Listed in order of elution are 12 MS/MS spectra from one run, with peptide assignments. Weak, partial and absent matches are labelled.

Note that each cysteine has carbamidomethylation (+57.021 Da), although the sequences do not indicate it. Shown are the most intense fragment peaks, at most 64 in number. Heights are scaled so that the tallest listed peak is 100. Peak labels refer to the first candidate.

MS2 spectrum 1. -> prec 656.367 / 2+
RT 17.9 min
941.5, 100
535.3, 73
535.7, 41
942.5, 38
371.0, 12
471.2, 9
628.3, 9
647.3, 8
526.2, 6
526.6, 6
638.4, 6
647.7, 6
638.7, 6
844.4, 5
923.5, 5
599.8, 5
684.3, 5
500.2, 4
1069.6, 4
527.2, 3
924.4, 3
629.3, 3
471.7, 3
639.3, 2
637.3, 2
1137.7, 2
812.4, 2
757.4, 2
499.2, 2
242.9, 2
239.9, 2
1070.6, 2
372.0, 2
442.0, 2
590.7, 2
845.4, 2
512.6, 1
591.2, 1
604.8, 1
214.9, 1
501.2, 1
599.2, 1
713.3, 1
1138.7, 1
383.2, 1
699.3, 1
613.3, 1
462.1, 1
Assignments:
  242.9 b2
  371.0 y3 or b3
  471.2 y8++ or b8++
  500.2 y4
  501.2 y4 M+1
  526.2 y9-H2O++
  535.3 y9++
  599.8 y10++
  628.3 y5
  629.3 y5 M+1
  647.3 parent-H2O++
  684.3 b6
  757.4 y6
  812.4 b7
  844.4 y7
  845.4 y7 M+1
  941.5 y8
  942.5 y8 M+1
  1069.6 y9
  1070.6 y9 M+1
  1137.7 b10
  1138.7 b10 M+1
Putative IDs:
  LEKPSEKEPVR (prob. 0.99)

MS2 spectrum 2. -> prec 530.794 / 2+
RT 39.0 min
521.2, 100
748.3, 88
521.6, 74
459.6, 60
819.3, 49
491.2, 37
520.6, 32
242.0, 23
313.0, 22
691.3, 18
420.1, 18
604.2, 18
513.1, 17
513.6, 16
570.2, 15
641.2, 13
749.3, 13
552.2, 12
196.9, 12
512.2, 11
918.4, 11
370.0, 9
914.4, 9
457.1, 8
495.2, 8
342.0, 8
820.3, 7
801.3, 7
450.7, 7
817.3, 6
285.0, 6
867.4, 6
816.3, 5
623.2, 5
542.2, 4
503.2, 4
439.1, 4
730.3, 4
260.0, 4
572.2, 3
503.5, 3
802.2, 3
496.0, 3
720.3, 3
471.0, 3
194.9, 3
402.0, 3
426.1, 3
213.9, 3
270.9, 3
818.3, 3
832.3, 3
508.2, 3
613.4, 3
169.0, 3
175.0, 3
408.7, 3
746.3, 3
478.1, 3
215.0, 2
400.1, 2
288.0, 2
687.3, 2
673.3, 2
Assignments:
  242.0 b3
  260.0 y2
  285.0 a4
  313.0 b4
  370.0 b5
  420.1 y3
  439.1 b6-H2O
  457.1 b6
  459.6 y9++
  491.2 y4
  495.2 y10++
  521.6 parent-H2O++
  542.2 a7
  552.2 b7-H2O
  570.2 b7
  604.2 y5
  623.2 b8-H2O
  641.2 b8
  691.3 y6
  730.3 y7-H2O
  748.3 y7
  749.3 y7 M+1
  819.3 y8
  820.3 y8 M+1
  914.4 b10
  918.4 y9
Putative IDs:
  AAVAGSLACLK (prob. 0.99)

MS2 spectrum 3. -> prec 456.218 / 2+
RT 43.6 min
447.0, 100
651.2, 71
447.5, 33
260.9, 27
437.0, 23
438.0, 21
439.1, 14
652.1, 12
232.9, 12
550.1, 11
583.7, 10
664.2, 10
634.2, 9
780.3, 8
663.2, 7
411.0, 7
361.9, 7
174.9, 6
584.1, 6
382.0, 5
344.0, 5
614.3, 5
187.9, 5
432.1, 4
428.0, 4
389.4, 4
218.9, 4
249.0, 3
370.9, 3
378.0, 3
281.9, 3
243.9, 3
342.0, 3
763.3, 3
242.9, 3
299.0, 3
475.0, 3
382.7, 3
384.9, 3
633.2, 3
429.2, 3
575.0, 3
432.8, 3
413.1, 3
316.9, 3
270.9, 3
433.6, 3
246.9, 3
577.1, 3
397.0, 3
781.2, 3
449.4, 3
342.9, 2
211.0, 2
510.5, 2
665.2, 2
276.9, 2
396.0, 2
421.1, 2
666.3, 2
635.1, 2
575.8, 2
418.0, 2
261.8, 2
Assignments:
  174.9 y1
  232.9 a2
  242.9 b2-H2O
  260.9 b2
  344.0 b3-H2O
  361.9 b3
  437.0 y3
  447.0 parent-H2O++
  475.0 b4
  550.1 y4
  633.2 y5-H2O
  634.2 y5-NH3
  635.1 y5-NH3 M+1
  651.2 y5
  652.1 y5 M+1
  780.3 y6
  781.2 y6 M+1
Putative IDs:
  METIFDR (prob. 0.95)

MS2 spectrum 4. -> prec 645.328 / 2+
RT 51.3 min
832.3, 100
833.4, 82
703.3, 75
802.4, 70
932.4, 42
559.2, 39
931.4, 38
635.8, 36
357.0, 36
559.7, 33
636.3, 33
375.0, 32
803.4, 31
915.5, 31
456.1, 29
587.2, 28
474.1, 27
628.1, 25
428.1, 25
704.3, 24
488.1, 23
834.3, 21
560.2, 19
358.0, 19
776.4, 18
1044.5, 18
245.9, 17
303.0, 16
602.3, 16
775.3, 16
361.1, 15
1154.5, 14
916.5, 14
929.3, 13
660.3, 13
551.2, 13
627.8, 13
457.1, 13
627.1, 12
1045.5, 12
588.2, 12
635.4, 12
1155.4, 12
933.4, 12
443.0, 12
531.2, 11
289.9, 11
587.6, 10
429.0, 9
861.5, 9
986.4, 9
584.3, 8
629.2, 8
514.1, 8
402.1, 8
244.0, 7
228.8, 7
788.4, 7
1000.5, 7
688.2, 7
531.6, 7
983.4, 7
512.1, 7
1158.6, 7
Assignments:
  228.8 b2-NH3
  245.9 b2
  289.9 y2
  357.0 b3-H2O
  361.1 y3
  375.0 b3
  402.1 y7++
  474.1 y4
  488.1 b4
  584.3 y5-H2O
  587.2 b5
  602.3 y5
  636.3 parent-H2O++
  660.3 a6
  688.2 b6
  703.3 y6
  704.3 y6 M+1
  788.4 a7
  802.4 y7
  803.4 y7 M+1
  915.5 y8
  916.5 y8 M+1
  929.3 b8
  983.4 b9-NH3
  1000.5 b9
  1044.5 y9
  1045.5 y9 M+1
  1158.6 y10
Putative IDs:
  MNEIVTQIADR (prob. 0.99)

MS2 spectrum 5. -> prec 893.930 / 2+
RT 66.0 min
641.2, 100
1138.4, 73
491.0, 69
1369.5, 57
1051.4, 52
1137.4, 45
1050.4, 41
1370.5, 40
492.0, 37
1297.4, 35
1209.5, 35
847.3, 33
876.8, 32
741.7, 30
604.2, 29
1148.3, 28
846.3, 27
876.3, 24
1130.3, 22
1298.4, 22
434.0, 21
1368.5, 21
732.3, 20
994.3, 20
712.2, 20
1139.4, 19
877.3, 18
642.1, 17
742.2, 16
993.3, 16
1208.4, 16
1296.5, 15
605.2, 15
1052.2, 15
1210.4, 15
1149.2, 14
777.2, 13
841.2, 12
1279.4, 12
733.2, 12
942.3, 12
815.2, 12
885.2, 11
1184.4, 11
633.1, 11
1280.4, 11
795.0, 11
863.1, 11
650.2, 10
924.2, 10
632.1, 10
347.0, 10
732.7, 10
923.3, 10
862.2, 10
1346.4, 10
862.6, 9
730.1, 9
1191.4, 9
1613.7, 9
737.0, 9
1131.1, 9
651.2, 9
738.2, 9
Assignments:
  347.0 y3
  434.0 y4
  491.0 y5
  604.2 y6
  605.2 y6 M+1
  632.1 b6-H2O
  650.2 b6
  732.3 y7
  737.0 b7
  741.7 y14++
  846.3 y8
  923.3 b9-H2O
  993.3 y9
  1050.4 y10
  1137.4 y11
  1191.4 y12-NH3
  1208.4 y12
  1279.4 b12-NH3
  1280.4 b12-NH3 M+1
  1296.5 b12
  1368.5 y13
Putative IDs:
  TGFICASGFNQIGSATR (prob. 0.99)

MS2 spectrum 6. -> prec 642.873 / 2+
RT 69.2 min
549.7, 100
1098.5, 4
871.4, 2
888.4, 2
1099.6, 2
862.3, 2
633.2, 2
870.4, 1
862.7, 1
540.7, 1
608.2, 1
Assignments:
  549.7 y10++
  871.4 y8-NH3
  888.4 y8
  1098.5 y10
  1099.6 y10 M+1
Putative IDs:
  SVPIGETILEVK (prob. 0.60)

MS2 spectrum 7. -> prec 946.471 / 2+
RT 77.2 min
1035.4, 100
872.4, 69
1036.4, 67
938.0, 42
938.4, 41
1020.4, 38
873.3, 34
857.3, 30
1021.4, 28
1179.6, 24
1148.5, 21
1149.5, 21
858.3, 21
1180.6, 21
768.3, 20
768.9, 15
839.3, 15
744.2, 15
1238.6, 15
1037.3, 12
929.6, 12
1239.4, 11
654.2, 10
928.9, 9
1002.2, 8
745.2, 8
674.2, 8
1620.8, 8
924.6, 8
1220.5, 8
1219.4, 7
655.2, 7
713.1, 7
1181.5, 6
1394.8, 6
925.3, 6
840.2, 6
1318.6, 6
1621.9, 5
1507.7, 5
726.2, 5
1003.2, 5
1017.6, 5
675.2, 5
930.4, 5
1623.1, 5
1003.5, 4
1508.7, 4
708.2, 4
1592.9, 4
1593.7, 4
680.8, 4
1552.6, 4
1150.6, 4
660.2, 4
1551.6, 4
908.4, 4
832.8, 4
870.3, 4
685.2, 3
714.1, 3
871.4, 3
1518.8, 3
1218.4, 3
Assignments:
  674.2 y6
  726.2 b7-H2O
  744.2 b7
  745.2 b7 M+1
  839.3 b8-H2O
  840.2 b8-H2O M+1
  857.3 b8
  858.3 b8 M+1
  872.4 y8
  873.3 y8 M+1
  938.4 parent-NH3++
  1020.4 b9
  1021.4 b9 M+1
  1035.4 y9
  1036.4 y9 M+1
  1148.5 y10
  1218.4 b11
  1219.4 y11
Putative IDs:
  EVLDDTAIYPTPEVMAK (prob. 0.90)

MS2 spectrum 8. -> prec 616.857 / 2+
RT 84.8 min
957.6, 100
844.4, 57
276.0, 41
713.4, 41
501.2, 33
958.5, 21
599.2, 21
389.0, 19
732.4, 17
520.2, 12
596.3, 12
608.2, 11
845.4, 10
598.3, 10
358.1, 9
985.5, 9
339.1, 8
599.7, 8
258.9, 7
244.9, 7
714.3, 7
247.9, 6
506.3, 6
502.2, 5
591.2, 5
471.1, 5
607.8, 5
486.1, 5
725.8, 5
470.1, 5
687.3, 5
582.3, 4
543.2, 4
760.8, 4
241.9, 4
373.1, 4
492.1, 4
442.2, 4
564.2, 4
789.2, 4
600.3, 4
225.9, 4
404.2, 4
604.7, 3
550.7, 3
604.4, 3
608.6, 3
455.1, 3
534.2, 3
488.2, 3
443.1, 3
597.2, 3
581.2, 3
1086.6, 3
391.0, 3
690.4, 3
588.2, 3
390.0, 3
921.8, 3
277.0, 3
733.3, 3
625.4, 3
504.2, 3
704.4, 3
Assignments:
  276.0 b2
  389.0 b3
  390.0 b3 M+1
  404.2 y4
  492.1 a4
  501.2 y5
  520.2 b4
  543.2 y10++
  591.2 a5
  596.3 y6-H2O
  607.8 parent-H2O++
  713.4 y7
  732.4 b6
  733.3 b6 M+1
  844.4 y8
  845.4 y8 M+1
  957.6 y9
  958.5 y9 M+1
  985.5 b9
  1086.6 b10
Putative IDs:
  FQLMVLPGVTK (prob. 0.99)

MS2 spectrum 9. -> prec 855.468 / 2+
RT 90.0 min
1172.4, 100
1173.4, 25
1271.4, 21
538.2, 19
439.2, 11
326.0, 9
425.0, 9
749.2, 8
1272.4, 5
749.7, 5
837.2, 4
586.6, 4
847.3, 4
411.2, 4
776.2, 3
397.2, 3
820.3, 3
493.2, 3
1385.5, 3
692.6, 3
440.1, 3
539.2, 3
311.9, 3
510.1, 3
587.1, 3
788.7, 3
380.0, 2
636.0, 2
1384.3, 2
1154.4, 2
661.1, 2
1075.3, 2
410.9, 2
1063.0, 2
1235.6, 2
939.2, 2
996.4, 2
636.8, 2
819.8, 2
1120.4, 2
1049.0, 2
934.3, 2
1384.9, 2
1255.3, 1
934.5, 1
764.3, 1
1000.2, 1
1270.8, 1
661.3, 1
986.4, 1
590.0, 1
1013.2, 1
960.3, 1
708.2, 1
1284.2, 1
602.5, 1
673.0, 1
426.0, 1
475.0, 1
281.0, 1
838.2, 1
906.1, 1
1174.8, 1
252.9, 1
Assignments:
  326.0 b3
  411.2 a4
  439.2 b4
  440.1 b4 M+1
  510.1 a5
  538.2 b5
  539.2 b5 M+1
  586.6 y11++
  692.6 y13++
  749.2 y14++
  776.2 y7
  847.3 y8
  1172.4 y11
  1173.4 y11 M+1
  1271.4 y12
  1272.4 y12 M+1
Putative IDs:
  LVLIVPDIADADEQAK (prob. 0.99)

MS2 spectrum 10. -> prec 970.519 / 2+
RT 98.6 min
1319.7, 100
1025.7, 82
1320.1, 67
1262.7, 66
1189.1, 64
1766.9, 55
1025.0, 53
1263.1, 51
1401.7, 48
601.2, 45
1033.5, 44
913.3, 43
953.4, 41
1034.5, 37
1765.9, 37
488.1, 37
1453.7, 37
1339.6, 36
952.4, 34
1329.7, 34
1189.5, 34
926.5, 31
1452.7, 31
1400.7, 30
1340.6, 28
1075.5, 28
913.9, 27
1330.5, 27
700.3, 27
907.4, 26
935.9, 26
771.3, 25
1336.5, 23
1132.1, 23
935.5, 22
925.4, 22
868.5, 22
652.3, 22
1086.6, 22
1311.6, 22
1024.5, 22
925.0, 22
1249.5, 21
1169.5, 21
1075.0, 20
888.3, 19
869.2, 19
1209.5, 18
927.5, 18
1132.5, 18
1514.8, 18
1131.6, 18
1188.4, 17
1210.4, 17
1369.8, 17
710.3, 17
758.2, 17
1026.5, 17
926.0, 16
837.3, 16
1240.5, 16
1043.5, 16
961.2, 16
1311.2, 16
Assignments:
  488.1 y4
  601.2 y5
  700.3 y6
  771.3 y7
  952.4 b9-NH3
  1169.5 b11
  1240.5 b12
  1311.6 y12-H2O
  1329.7 y12
  1330.5 y12 M+1
  1339.6 b13
  1340.6 b13 M+1
  1400.7 y13
  1452.7 b14
  1765.9 b17
Putative IDs:
  VEVVLADENAEAVIEAIR (prob. 0.90)

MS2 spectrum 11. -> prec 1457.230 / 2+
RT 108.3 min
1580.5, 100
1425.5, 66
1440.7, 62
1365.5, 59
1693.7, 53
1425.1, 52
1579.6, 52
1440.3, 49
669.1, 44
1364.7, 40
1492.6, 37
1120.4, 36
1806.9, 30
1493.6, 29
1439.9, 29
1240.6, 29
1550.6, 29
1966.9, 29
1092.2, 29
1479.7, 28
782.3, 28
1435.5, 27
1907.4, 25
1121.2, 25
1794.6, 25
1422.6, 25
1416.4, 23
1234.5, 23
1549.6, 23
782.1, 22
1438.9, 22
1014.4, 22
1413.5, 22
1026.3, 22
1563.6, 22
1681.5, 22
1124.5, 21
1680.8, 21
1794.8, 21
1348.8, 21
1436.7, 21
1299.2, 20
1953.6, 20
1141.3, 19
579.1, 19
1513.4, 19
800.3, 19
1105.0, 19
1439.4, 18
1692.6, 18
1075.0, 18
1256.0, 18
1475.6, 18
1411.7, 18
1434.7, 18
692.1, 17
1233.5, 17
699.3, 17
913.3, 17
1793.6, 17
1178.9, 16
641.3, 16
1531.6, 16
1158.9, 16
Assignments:
  579.1 y5
  692.1 y6
  1120.4 y10
  1233.5 y11
  1299.2 y25++
  1364.7 y12
  1435.5 y13
  1436.7 y13 M+1
  1475.6 y14-NH3
  1492.6 y14
  1493.6 y14 M+1
  1531.6 b17-H2O
  1549.6 b17
  1579.6 y15
  1692.6 y16
  1793.6 b19
Putative IDs:
  GSATSSVVSGDCIISGAMLNNSLLFTGVR (prob. 0.90)

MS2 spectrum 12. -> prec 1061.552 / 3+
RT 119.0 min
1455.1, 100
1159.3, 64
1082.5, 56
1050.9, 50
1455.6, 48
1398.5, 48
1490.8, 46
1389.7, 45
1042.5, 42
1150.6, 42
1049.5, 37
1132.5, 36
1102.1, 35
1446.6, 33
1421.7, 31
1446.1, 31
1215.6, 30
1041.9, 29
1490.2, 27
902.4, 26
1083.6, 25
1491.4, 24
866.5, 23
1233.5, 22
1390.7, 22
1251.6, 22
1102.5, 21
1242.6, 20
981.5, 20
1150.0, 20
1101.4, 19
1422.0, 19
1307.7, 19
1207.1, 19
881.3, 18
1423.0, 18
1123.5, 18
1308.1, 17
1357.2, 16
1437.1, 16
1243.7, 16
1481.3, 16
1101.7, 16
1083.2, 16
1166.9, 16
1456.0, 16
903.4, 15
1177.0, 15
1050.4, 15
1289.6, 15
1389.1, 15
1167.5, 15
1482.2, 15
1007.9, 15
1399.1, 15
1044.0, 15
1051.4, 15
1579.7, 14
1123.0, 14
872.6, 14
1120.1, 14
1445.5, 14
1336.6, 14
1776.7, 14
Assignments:
  866.5 b9
  881.3 y18++
  902.4 y9
  903.4 y9 M+1
  981.5 b10
  1007.9 b21-H2O++
  1049.5 y10
  1050.4 y10 M+1
  1050.9 y21++
  1082.5 b11
  1101.4 y22++
  1150.6 y11
  1159.3 y23++
  1167.5 b24-H2O++
  1177.0 b24++
  1215.6 y24++
  1251.6 y25++
  1307.7 y26++
  1336.6 y13
  1357.2 y27++
  1389.1 b28-H2O++
  1398.5 b28++
  1421.7 b14
  1455.1 b29++
  1481.3 b30-H2O++
Putative IDs:
  DAGLLVIALDTPLEPADAADATFATDNLLAGK (prob. 0.90)

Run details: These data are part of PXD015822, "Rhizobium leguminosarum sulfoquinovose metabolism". The sample derives from Rhizobium cf. leguminosarum. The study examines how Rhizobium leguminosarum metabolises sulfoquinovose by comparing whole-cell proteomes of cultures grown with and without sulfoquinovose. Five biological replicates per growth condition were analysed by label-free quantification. Sample details: material: whole cell lysate; treatment: sulfoquinovose. The proteins had been digested by trypsin. Recorded with CID fragmentation (instrument: LTQ Orbitrap Elite). Expect fragment mass errors of up to 0.5 m/z.